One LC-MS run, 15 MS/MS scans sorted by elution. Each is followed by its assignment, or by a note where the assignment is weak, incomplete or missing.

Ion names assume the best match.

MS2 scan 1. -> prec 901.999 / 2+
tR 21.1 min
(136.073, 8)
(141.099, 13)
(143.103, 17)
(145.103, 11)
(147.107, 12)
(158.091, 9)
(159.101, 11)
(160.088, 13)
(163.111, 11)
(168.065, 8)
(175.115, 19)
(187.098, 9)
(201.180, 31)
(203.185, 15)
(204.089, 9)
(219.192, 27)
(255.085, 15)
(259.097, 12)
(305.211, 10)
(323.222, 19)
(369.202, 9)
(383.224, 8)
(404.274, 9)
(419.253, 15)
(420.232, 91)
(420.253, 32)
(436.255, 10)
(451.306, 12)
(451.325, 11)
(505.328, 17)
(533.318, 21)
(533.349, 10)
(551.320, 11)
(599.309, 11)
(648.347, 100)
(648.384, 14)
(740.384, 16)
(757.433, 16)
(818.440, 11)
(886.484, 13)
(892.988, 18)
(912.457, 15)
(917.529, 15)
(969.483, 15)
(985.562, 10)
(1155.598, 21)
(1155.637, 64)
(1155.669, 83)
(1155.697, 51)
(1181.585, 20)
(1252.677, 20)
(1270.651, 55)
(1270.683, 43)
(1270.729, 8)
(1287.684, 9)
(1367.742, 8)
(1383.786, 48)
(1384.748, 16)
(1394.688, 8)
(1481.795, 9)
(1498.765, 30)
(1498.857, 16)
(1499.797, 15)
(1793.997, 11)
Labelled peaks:
648.347: b(3)
420.232: b(1)
1155.637: y(10)
1270.651: b(9)-H2O
1383.786: y(12)
1270.683: y(11)
1498.765: b(11)-NH3
533.318: b(2)
1252.677: y(11)-H2O
892.988: precursor-H2O 2+
505.328: a(2)
757.433: y(6)
917.529: b(6)
886.484: y(7)
818.440: b(5)
985.562: y(8)
305.211: cleaved tag
158.091: y(1)-NH3
ID: [iTRAQ8plex]-DIN[Deamidated]GLVEQNVQLR - almost certain
Modified residues: an iTRAQ 8-plex tag on the N-terminus and deamidation on N3
Intensity explained: 45%
Backbone bonds with an ion: 6 of 12
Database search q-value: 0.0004
Observed mass: 1801.983 Da

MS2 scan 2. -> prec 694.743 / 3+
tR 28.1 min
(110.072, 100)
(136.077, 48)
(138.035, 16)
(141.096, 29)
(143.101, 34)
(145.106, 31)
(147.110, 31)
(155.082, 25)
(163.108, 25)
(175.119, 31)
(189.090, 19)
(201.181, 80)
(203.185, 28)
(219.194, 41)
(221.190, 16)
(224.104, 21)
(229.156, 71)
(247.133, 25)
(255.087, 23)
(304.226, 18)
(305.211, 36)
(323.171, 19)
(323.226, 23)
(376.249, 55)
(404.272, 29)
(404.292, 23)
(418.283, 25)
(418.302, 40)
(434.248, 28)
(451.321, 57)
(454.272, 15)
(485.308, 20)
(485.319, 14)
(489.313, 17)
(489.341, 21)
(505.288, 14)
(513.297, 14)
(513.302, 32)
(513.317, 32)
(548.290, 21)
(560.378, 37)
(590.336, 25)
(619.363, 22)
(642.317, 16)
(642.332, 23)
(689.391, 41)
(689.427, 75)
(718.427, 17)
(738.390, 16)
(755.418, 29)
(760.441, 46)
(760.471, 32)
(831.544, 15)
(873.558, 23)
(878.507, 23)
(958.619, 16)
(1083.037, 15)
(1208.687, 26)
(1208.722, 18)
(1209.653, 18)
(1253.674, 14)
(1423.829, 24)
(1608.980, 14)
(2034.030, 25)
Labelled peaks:
110.072: H immonium
689.427: b(4)
760.441: b(5)
418.302: b(1)
560.378: b(3)
175.119: y(1)
755.418: y(7)
1208.687: y(12)
642.332: y(6)
873.558: b(6)
489.341: b(2)
738.390: y(7)-NH3
454.272: internal-PGSVL
ID: [iTRAQ8plex]-IAAEAIPGSVLITTAHGR isolated at M+1 - almost certain
Modified residues: an iTRAQ 8-plex tag on the N-terminus
Intensity explained: 26%
Backbone bonds with an ion: 9 of 17
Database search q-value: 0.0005
Observed mass: 2081.207 Da (M+1 peak)

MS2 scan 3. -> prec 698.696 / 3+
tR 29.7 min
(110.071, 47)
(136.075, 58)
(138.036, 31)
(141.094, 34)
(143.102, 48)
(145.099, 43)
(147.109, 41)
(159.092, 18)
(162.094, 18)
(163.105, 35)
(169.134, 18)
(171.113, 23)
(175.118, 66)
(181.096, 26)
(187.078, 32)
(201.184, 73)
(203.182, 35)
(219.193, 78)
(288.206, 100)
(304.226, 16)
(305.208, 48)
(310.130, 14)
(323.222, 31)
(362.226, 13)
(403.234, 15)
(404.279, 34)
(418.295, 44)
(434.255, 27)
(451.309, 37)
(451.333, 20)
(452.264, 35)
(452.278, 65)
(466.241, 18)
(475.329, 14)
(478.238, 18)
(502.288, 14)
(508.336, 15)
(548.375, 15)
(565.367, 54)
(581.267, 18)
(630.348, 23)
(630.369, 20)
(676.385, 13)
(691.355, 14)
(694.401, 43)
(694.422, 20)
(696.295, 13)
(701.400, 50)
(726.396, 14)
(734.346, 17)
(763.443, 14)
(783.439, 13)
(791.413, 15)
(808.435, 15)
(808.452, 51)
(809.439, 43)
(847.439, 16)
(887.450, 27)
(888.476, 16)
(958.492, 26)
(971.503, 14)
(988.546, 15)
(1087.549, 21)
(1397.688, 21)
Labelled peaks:
288.206: y(2)
175.118: y(1)
452.278: b(1)
565.367: b(2)
808.452: b(4)
701.400: y(7)
694.401: b(3)
887.450: y(9)
958.492: y(10)
630.348: y(6)
1087.549: y(11)
888.476: b(5)-NH3
403.234: y(3)
791.413: b(4)-NH3
988.546: b(6)-H2O
502.288: y(4)
676.385: b(3)-H2O
ID: [iTRAQ8plex]-FLENPTEAGEAGAVDLR isolated at M+1 - highly likely
Modified residues: an iTRAQ 8-plex tag on the N-terminus
Intensity explained: 32%
Backbone bonds with an ion: 13 of 16
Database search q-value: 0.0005
Observed mass: 2093.066 Da (M+1 peak)

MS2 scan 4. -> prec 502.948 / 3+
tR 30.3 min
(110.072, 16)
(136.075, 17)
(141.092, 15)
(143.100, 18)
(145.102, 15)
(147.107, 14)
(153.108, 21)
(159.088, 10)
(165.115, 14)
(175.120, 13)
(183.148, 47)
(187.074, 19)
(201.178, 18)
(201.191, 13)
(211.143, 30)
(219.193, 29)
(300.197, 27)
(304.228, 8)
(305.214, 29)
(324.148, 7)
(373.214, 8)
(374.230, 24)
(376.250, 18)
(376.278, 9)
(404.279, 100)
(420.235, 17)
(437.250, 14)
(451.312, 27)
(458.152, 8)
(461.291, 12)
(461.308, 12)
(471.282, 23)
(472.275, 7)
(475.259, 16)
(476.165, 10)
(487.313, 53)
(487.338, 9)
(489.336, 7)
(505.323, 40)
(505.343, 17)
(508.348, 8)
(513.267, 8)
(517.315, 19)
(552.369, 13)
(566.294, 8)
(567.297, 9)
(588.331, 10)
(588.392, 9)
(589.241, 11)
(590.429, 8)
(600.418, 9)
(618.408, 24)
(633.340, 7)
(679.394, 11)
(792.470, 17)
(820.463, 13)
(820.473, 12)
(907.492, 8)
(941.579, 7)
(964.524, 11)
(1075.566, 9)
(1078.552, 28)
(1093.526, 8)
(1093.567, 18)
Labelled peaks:
404.279: b(1)
487.313: b(2)-H2O
505.323: b(2)
305.214: cleaved tag
300.197: y(3)
618.408: b(3)
1093.567: b(8)
792.470: a(5)
820.473: b(5)
964.524: b(7)
1075.566: b(8)-H2O
907.492: b(6)
590.429: a(3)
ID: [iTRAQ8plex]-VTISDSGELPIA isolated at M+1 - almost certain
Modified residues: an iTRAQ 8-plex tag on the N-terminus
Intensity explained: 32%
Backbone bonds with an ion: 8 of 11
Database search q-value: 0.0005
Observed mass: 1505.822 Da (M+1 peak)

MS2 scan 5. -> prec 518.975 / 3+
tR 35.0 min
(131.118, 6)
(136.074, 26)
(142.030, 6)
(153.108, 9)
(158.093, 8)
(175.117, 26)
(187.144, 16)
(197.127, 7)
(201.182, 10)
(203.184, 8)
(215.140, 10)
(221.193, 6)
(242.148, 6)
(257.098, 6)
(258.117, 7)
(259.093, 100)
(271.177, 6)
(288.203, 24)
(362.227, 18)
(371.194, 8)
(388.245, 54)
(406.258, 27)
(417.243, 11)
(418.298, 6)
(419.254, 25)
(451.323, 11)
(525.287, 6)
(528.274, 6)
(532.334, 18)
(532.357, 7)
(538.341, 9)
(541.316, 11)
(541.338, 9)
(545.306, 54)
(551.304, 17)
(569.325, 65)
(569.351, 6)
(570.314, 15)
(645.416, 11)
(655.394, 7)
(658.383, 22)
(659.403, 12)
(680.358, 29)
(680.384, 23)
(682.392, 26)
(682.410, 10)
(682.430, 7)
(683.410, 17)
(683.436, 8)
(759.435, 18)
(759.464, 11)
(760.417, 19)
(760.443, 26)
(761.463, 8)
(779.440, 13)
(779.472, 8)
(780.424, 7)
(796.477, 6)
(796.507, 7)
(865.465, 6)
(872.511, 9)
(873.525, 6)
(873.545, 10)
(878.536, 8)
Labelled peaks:
569.325: b(2)
545.306: y(4)
406.258: b(1)
136.074: Y immonium
760.443: y(6) isotope
175.117: y(1)
288.203: y(2)
658.383: y(5)
759.435: y(6)
683.410: b(3) isotope
551.304: b(2)-H2O
417.243: y(3)
682.410: b(3)
872.511: y(7)
541.338: a(2)
371.194: internal-LQE
158.093: y(1)-NH3
878.536: b(5)-H2O
271.177: y(2)-NH3
528.274: y(4)-NH3
ID: [iTRAQ8plex]-TYLLTLQEIR isolated at M+1 - almost certain
Modified residues: an iTRAQ 8-plex tag on the N-terminus
Intensity explained: 39%
Backbone bonds with an ion: 9 of 9
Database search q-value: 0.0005
Observed mass: 1553.903 Da (M+1 peak)

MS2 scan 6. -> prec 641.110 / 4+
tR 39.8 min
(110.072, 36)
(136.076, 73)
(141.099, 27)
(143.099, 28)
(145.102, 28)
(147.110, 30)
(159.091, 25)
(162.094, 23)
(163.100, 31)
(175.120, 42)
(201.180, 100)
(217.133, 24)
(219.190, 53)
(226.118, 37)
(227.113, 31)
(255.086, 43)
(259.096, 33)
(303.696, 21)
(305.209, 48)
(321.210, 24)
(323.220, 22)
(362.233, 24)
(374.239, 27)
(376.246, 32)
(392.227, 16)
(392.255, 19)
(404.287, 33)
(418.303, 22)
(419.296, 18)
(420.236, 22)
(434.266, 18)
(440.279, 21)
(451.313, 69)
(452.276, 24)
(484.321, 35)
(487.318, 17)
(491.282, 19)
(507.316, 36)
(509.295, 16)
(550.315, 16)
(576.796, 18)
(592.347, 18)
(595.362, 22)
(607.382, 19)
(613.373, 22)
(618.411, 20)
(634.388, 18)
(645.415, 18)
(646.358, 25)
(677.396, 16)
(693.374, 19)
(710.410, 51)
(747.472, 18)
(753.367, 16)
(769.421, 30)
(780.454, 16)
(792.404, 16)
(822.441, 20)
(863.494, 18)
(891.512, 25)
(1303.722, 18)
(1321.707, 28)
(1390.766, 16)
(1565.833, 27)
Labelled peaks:
710.410: y(6)
305.209: cleaved tag
175.120: y(1)
484.321: y(4)
1321.707: b(9)
1565.833: b(11)
362.233: b(1)
613.373: y(5)
595.362: y(5)-H2O
753.367: b(4)
509.295: b(2)
ID: [iTRAQ8plex]-GFEDTRIPTPFIATPELVPR isolated at M+1 - more likely than not
Observed mass: 2560.411 Da (M+1 peak)

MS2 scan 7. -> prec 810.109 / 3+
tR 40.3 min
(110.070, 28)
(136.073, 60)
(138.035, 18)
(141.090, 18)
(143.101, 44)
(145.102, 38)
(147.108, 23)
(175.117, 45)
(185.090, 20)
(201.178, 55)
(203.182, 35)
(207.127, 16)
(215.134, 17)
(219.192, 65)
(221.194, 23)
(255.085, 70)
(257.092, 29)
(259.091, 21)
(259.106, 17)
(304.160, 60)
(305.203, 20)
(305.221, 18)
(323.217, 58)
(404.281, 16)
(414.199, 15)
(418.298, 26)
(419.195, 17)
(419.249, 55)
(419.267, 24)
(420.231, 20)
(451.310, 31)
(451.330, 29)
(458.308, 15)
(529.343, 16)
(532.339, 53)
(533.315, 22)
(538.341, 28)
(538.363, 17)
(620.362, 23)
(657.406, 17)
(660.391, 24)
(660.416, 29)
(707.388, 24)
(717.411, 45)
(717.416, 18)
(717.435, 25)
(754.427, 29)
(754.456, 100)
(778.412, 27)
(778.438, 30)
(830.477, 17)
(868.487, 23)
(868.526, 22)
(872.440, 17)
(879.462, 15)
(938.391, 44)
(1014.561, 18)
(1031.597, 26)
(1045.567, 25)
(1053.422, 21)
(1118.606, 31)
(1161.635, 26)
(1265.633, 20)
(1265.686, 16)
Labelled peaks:
754.456: y(7)
136.073: Y immonium
419.249: b(1)
532.339: b(2)
175.117: y(1)
1118.606: y(10)
1161.635: b(8)
660.391: b(3)
868.487: y(8)
717.416: b(4)
657.406: y(6)
529.343: y(5)
1265.686: y(11)
458.308: y(4)
ID: [iTRAQ8plex]-NLQGLTTEFSYNPQAGILR isolated at M+2 - almost certain
Modified residues: an iTRAQ 8-plex tag on the N-terminus
Intensity explained: 26%
Backbone bonds with an ion: 12 of 18
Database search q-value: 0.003
Observed mass: 2427.305 Da (M+2 peak)

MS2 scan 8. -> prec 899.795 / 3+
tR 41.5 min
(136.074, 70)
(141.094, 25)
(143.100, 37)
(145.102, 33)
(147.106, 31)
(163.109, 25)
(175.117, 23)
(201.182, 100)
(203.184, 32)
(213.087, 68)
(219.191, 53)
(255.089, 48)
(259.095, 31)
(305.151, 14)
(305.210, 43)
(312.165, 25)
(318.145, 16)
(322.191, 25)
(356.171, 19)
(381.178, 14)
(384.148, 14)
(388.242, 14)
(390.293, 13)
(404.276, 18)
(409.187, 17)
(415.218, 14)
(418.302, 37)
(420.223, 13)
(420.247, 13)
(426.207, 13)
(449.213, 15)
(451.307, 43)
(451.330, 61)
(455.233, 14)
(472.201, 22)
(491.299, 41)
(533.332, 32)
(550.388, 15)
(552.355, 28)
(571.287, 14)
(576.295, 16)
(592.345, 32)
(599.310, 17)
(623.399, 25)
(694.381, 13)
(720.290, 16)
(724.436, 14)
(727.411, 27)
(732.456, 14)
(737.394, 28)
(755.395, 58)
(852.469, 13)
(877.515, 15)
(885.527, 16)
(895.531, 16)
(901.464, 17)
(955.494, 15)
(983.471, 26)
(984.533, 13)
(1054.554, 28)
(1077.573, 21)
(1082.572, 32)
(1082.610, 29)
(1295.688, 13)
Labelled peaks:
136.074: Y immonium
451.330: y(1)
755.395: b(3)
491.299: b(1)
592.345: b(2)
1082.572: b(6)
552.355: y(2)
737.394: b(3)-H2O
727.411: a(3)
623.399: y(3)
895.531: y(6)
877.515: y(6)-H2O
852.469: b(4)
ID: [iTRAQ8plex]-WTYPMVPDVMNYGNTATK[iTRAQ8plex] isolated at M+1 - about even
Observed mass: 2696.363 Da (M+1 peak)

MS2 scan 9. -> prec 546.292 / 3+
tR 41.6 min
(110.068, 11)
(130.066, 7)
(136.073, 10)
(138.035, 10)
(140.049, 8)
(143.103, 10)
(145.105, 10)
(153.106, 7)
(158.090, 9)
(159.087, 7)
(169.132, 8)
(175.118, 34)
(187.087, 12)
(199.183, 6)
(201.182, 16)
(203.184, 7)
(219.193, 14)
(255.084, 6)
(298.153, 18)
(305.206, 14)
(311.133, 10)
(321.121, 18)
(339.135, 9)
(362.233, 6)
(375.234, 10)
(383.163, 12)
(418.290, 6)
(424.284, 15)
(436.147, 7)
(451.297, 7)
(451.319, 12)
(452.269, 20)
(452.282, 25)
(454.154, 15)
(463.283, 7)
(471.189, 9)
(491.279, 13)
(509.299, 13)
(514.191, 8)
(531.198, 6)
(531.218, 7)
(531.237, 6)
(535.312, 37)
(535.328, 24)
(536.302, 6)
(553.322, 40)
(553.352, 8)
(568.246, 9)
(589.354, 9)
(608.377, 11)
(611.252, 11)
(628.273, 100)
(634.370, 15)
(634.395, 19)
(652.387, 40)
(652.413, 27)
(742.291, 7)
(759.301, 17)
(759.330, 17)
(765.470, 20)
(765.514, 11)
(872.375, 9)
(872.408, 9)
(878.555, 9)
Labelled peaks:
628.273: y(6)
652.387: b(3)
553.322: b(2)
535.312: b(2)-H2O
175.118: y(1)
452.282: b(1)
765.470: b(4)
634.395: b(3)-H2O
759.301: y(7)
454.154: internal-PN[Ammonia-loss]GSD
424.284: a(1)
611.252: y(6)-NH3
878.555: b(5)
158.090: y(1)-NH3
872.408: y(8)
514.191: y(5)-NH3
531.218: y(5)
742.291: y(7)-NH3
ID: [iTRAQ8plex]-FTVLLMPN[Ammonia-loss]GSDR - more likely than not
Observed mass: 1635.854 Da

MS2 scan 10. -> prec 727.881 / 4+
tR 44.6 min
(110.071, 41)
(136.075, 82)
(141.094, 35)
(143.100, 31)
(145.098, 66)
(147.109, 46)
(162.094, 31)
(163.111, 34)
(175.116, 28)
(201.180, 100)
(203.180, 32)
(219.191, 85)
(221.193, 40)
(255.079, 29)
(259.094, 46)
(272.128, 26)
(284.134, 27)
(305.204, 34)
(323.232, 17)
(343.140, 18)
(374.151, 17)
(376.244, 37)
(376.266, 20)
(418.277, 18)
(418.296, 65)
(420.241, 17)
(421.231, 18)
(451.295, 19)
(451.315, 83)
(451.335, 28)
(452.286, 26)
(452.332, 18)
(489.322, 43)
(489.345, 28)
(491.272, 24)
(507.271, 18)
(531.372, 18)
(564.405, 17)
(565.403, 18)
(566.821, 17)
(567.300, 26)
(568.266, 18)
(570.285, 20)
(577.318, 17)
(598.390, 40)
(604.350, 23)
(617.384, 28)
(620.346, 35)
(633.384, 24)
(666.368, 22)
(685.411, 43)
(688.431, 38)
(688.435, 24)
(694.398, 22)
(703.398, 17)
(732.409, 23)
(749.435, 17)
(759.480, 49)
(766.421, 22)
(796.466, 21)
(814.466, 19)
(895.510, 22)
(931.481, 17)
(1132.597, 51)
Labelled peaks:
451.315: y(1)
418.296: b(1)
1132.597: b(9)
759.480: b(5)
685.411: y(3)
598.390: y(2)
688.431: b(4)
617.384: b(3)
796.466: y(4)-H2O
814.466: y(4)
374.151: internal-AMGN
ID: [iTRAQ8plex]-LAQAAMGNAFLLQGGDC[Carbamidomethyl]AESFK[iTRAQ8plex] isolated at M+1 - highly likely
Modified residues: an iTRAQ 8-plex tag on the N-terminus, carbamidomethylation on C17 and an iTRAQ 8-plex tag on K22
Intensity explained: 22%
Backbone bonds with an ion: 9 of 21
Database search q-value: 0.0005
Observed mass: 2907.495 Da (M+1 peak)

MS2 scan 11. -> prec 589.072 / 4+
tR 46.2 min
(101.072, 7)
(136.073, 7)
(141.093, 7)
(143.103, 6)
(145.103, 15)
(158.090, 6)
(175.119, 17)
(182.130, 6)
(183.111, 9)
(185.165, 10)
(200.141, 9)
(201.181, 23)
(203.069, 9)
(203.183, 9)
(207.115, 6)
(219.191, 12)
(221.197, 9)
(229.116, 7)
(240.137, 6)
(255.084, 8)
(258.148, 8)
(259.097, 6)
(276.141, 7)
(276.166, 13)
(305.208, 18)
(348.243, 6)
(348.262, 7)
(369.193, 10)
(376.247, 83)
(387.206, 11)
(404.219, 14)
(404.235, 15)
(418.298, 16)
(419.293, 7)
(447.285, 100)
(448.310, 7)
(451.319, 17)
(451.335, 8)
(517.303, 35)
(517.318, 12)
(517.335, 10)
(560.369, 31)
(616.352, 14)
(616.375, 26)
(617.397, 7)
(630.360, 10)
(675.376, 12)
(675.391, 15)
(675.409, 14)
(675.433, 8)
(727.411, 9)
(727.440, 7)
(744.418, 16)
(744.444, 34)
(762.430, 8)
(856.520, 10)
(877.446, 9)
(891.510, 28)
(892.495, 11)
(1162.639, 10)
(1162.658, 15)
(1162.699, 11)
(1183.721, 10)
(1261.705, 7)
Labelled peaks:
447.285: b(2)
376.247: b(1)
517.303: y(4)
744.444: y(6)
560.369: b(3)
891.510: y(7)
616.375: y(5)
175.119: y(1)
744.418: b(5)-H2O
675.391: b(4)
1162.658: y(10)
404.219: y(3)
276.166: y(2)
387.206: y(3)-NH3
877.446: b(6)
727.411: y(6)-NH3
762.430: b(5)
1261.705: y(11)
101.072: Q immonium
229.116: internal-ID
419.293: a(2)
158.090: y(1)-NH3
ID: [iTRAQ8plex]-AAIDSN[Deamidated]SQVGTIFQVLQTR - more likely than not; else [iTRAQ8plex]-AAIDSNSQVGTIFQVLQTR isolated at M+1 - less likely; else [iTRAQ8plex]-AAIDSNSQ[Deamidated]VGTIFQVLQTR - less likely
The extra dalton could be deamidation or an isotope peak.
Observed mass: 2352.259 Da

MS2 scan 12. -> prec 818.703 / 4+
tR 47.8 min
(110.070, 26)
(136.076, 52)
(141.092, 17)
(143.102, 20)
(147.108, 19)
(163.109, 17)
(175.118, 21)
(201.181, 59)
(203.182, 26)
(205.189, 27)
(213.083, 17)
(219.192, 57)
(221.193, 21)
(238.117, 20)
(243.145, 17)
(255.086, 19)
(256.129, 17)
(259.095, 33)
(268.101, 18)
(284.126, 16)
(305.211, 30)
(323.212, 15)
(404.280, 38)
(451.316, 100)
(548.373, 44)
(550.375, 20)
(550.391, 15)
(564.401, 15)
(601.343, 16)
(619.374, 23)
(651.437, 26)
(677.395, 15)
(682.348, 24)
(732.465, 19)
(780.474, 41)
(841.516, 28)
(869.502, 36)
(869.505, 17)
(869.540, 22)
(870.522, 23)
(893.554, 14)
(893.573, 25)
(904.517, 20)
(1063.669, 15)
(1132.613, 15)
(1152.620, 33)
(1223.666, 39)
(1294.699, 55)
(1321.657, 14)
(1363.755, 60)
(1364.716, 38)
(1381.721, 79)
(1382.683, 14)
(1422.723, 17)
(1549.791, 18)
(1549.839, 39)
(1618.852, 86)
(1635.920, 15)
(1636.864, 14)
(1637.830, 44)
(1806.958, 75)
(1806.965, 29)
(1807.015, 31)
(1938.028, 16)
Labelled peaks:
451.316: y(1)
1618.852: b(15)-H2O
1381.721: b(12)
1294.699: b(11)
780.474: y(4)
1549.839: b(14)
1223.666: b(10)
404.280: b(1)
1152.620: b(9)
305.211: cleaved tag
1806.965: b(17)
841.516: a(6)
110.070: H immonium
651.437: y(3)
619.374: b(4)
238.117: internal-ASP-H2O
732.465: b(5)
869.505: b(6)
256.129: internal-ASP
1938.028: b(18)
284.126: internal-PGE
1063.669: y(7)
550.391: y(2)
893.554: y(5)
1636.864: b(15)
ID: [iTRAQ8plex]-VAGSIHPGEAASPASLGMAAGAAVLETVK[iTRAQ8plex] isolated at M+1 - almost certain
Modified residues: an iTRAQ 8-plex tag on the N-terminus and an iTRAQ 8-plex tag on K29
Intensity explained: 44%
Backbone bonds with an ion: 18 of 28
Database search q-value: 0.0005
Observed mass: 3270.783 Da (M+1 peak)

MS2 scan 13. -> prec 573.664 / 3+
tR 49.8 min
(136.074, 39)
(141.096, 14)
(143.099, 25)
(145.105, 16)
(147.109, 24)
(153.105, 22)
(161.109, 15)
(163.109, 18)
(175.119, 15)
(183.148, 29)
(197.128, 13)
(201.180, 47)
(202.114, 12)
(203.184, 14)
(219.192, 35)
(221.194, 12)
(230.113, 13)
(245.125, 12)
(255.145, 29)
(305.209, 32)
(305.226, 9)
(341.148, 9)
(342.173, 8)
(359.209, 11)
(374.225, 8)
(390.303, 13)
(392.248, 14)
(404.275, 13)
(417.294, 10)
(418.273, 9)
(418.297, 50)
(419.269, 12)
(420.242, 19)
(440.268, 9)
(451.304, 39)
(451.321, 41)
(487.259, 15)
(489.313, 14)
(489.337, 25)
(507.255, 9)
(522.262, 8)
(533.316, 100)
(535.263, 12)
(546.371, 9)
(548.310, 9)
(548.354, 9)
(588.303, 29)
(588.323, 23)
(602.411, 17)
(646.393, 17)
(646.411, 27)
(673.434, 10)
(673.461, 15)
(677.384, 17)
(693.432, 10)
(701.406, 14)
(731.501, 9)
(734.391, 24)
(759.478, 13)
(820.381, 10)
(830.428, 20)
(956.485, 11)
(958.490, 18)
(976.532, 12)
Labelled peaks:
533.316: b(2)
418.297: b(1)
305.209: cleaved tag
255.145: y(2)-NH3
588.303: y(5)
646.411: b(3)
830.428: y(7)
958.490: y(8)
175.119: y(1)
487.259: y(4)
701.406: y(6)
390.303: a(1)
759.478: b(4)
359.209: y(3)
342.173: y(3)-NH3
ID: [iTRAQ8plex]-IDLLQEITQSPR isolated at M+2 - almost certain
Modified residues: an iTRAQ 8-plex tag on the N-terminus
Intensity explained: 32%
Backbone bonds with an ion: 10 of 11
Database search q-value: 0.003
Observed mass: 1717.970 Da (M+2 peak)

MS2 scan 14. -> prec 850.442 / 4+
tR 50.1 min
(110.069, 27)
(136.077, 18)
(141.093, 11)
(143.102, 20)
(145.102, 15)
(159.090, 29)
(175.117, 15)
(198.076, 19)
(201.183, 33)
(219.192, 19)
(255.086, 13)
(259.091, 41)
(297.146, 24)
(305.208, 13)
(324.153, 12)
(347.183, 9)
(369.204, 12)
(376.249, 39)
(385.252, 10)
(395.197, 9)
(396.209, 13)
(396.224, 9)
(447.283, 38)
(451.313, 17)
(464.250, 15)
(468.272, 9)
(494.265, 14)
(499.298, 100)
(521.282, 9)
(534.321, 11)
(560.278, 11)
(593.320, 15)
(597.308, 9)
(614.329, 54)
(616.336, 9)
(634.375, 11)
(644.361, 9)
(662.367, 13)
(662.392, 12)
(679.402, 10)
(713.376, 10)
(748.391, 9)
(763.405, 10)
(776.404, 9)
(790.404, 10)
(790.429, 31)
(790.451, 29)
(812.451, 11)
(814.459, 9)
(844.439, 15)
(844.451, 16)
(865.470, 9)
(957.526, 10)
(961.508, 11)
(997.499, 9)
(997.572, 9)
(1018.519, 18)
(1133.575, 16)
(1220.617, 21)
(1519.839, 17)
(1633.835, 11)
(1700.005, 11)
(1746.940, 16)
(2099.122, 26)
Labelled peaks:
499.298: y(5)
614.329: y(6)
376.249: b(1)
447.283: b(2)
790.429: b(5)
159.090: W immonium
110.069: H immonium
1018.519: y(10)
1519.839: b(12)
1746.940: b(14)
1133.575: y(11)
175.117: y(1)
662.367: b(4)
324.153: internal-PPE
961.508: y(9)
534.321: b(3)
1633.835: b(13)
385.252: y(3)
597.308: y(6)-NH3
865.470: b(14)-NH3 2+
644.361: b(4)-H2O
ID: [iTRAQ8plex]-AASQQPPEAVVHNIVFWSN[Deamidated]GFTVN[Deamidated]GGPLR - highly likely
Modified residues: an iTRAQ 8-plex tag on the N-terminus, deamidation on N19 and deamidation on N24
Intensity explained: 44%
Backbone bonds with an ion: 15 of 28
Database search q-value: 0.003
Observed mass: 3397.739 Da

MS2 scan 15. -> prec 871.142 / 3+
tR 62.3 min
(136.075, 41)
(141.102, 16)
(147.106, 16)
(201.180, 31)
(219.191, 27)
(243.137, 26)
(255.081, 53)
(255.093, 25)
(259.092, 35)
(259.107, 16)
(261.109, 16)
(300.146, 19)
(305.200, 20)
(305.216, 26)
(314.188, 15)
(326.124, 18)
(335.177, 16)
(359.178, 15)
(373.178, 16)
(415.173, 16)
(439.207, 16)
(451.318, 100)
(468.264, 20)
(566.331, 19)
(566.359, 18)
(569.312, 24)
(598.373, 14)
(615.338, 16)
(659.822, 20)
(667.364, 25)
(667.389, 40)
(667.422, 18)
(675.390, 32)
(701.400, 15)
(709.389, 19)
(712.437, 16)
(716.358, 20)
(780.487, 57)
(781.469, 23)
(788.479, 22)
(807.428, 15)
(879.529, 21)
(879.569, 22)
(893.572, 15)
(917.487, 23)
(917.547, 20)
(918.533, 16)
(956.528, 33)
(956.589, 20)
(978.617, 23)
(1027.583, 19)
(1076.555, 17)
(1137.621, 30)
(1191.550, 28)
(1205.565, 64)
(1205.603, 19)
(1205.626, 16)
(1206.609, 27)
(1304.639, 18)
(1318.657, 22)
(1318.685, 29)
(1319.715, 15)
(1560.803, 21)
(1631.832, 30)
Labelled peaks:
451.318: y(1)
1205.565: b(7)
780.487: y(4)
136.075: Y immonium
667.389: y(3)
1631.832: b(11)
978.617: y(6)
1318.657: b(8)
1560.803: b(10)
879.529: y(5)
1076.555: b(6)
615.338: b(2)
ID: [iTRAQ8plex]-YFEQFGEILEAVVITDK[iTRAQ8plex] isolated at M+2 - almost certain
Modified residues: an iTRAQ 8-plex tag on the N-terminus and an iTRAQ 8-plex tag on K17
Intensity explained: 29%
Backbone bonds with an ion: 10 of 16
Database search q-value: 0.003
Observed mass: 2610.404 Da (M+2 peak)

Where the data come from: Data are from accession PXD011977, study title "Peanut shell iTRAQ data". Organism(s): Arachis hypogaea. Experimental condition: run type: fraction series; material: shell; extract: high-pH reversed-phase peptide fraction; itraq channels: mixed treatment conditions. Digestion of the proteins employed trypsin. Spectra from TripleTOF 5600.